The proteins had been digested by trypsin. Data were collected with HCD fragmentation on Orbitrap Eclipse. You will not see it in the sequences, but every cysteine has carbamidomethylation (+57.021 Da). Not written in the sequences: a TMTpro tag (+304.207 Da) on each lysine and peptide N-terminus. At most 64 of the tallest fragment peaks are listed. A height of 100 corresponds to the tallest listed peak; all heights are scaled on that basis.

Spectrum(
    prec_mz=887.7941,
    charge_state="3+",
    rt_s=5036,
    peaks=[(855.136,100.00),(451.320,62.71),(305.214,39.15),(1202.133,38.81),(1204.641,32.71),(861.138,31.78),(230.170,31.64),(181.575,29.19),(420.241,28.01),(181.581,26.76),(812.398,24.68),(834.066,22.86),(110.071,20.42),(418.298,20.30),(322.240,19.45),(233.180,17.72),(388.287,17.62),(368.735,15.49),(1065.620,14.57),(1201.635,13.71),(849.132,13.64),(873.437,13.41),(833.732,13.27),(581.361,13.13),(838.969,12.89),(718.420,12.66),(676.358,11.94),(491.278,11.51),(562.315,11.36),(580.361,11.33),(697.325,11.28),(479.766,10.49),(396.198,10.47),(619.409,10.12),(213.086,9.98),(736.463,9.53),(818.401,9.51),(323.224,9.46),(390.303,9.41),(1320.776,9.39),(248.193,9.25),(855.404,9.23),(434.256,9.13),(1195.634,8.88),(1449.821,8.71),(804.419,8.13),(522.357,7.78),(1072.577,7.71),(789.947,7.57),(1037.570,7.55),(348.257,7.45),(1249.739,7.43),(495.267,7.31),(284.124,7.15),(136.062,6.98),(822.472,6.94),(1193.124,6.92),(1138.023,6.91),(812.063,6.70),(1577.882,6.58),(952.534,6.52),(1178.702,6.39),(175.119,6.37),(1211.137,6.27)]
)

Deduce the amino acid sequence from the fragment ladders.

At charge 3+, a precursor m/z of 887.7941 gives a neutral mass of 2660.360 Da.

y ladder (C-terminus first), start = water + proton (19.018):
y1 451.320: +432.302 = K(+304.21)
y2 580.361: +129.041 = E
y3 736.463: +156.102 = R
y5 952.534: +216.071 = perhaps D + T, or E + S (order unknown)
y6 1065.620: +113.086 = L/I
y7 1178.702: +113.082 = L/I
y8 1249.739: +71.037 = A
y9 1320.776: +71.037 = A
y10 1449.821: +129.045 = E
y11 1577.882: +128.061 = Q
Spacing between the final y ion and MH+: 1083.49 = a gap, not read here

Reading from the N-terminal end, the b series starts at a proton (1.007):
b1 420.241: +419.234 = D with the terminal +304.21
b2 491.278: +71.037 = A
b3 562.315: +71.037 = A
b4 676.358: +114.043 = N
b5 804.419: +128.061 = Q

Across the two ladders, b 804.419 to the complement of y 1577.882: 280.07 = a gap, not read here

Result: DAANQ(280.07 Da)QEAALL(216.071 Da)REK, incomplete where a mass is shown. L = Leu or Ile.

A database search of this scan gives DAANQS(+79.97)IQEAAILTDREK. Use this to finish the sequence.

- S(+79.97)I: calculated 280.082, observed 280.07
- TD: calculated 216.075, observed 216.071
Peptide mass: 2660.367 Da (calculated).

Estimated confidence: firm, 99%
Annotation:
305.21 → cleaved tag
368.74 → y_3++
420.24 → b_1
451.32 → y_1
491.28 → b_2
562.32 → b_3
580.36 → y_2
676.36 → b_4
736.46 → y_3
804.42 → b_5
855.14 → precursor-H3PO4+++
873.44 → b_6-H3PO4
952.53 → y_5
1065.62 → y_6
1072.58 → y_17-H3PO4++
1178.70 → y_7
1249.74 → y_8
1320.78 → y_9
1449.82 → y_10
1577.88 → y_11